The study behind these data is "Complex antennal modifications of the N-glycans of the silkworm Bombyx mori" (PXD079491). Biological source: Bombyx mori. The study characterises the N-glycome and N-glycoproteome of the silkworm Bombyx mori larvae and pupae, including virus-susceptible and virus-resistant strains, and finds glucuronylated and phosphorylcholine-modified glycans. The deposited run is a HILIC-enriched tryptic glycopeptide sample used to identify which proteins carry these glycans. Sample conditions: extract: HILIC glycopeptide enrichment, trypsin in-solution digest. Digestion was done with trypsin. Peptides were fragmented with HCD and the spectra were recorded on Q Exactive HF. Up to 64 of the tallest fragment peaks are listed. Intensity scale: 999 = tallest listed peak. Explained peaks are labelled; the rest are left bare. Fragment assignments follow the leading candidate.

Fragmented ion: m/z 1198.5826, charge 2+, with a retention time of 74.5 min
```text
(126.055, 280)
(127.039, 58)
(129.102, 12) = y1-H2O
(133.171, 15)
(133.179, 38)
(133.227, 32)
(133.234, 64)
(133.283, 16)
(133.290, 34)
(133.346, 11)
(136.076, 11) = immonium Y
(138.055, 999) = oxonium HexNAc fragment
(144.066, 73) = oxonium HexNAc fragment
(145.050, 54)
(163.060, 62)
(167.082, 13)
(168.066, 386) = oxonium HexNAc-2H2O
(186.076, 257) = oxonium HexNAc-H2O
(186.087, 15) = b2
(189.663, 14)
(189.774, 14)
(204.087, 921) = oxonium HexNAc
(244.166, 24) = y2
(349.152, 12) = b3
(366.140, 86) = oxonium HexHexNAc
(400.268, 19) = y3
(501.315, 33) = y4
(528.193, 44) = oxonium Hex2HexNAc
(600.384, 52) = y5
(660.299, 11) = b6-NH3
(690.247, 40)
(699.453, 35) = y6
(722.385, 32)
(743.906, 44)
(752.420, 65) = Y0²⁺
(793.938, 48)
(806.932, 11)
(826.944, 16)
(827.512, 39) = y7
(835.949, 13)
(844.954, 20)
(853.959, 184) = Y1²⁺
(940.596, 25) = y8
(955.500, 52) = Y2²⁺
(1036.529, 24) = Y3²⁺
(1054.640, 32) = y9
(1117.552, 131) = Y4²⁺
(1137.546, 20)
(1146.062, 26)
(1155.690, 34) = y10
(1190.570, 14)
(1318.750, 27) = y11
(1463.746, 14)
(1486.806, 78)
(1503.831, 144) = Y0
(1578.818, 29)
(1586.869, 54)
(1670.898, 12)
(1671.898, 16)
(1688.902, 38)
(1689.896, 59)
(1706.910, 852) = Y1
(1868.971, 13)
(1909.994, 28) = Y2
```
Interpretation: AN[+892.3172]YTNLQVVTRPK
Match probability: 0.90
Alternatives: none close
Calculated monoisotopic mass: 2395.1377 Da
Intensity explained: 78%
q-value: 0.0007
Measured neutral mass: 2395.151 Da